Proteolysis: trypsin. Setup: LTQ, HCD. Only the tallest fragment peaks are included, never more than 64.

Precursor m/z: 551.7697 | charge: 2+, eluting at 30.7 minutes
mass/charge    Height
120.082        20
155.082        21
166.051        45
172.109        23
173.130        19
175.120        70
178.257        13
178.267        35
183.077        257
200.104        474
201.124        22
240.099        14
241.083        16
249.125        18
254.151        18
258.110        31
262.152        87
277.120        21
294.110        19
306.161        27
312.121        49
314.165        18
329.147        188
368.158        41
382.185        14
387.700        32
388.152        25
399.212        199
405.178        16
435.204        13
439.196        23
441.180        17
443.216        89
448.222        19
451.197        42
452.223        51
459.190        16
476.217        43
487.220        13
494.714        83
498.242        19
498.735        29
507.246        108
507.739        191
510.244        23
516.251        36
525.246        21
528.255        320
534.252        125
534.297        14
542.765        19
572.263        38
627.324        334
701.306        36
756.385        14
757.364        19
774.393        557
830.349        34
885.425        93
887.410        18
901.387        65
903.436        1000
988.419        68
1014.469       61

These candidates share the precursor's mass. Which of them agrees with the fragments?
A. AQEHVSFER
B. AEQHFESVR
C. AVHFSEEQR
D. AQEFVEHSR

Final answer: D, AQEFVEHSR. Matched fragment ions of the b and y series: 8 for A, 5 for B, 2 for C and 14 for D.

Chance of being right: 0.99
Assignments: [(120.082, "imm F"), (172.109, "a2"), (175.120, "y1"), (183.077, "b2-NH3"), (200.104, "b2"), (240.099, "internal QE-H2O"), (249.125, "internal EF-CO"), (258.110, "internal QE"), (262.152, "y2"), (277.120, "internal EF"), (312.121, "b3-NH3"), (314.165, "y5++"), (329.147, "b3"), (382.185, "y3-NH3"), (387.700, "y6++"), (399.212, "y3"), (405.178, "internal QEF"), (443.216, "y7-H2O++"), (448.222, "a4"), (452.223, "y7++"), (459.190, "b4-NH3"), (476.217, "b4"), (507.246, "y8-H2O++"), (507.739, "y8-NH3++"), (510.244, "y4-H2O"), (516.251, "y8++"), (528.255, "y4"), (542.765, "parent-H2O++"), (627.324, "y5"), (756.385, "y6-H2O"), (757.364, "y6-NH3"), (774.393, "y6"), (885.425, "y7-H2O"), (903.436, "y7"), (1014.469, "y8-NH3")]